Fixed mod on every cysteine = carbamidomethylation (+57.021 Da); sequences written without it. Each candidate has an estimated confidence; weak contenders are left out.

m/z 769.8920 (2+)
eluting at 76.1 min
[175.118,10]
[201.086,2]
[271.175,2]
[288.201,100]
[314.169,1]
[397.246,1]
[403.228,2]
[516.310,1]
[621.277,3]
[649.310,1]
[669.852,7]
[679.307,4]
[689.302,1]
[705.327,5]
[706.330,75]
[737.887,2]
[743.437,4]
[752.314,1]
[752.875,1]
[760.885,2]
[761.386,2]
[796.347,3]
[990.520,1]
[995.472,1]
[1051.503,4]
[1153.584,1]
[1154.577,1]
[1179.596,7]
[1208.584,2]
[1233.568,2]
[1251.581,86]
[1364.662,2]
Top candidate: unidentified
Measured neutral mass: 1537.769 Da

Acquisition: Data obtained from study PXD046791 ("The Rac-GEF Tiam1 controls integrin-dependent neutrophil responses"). The analysed material came from Mus musculus. Conditions of this sample: material: neutrophils; treatment: fMLP; bait GST-Rac1-G15A; extract: GST-Rac1-G15A pull-down, high-pH reversed-phase fractions. Proteins were subjected to digestion with trypsin. The fragmentation method was HCD, and the measurements were made on Orbitrap Fusion Lumos.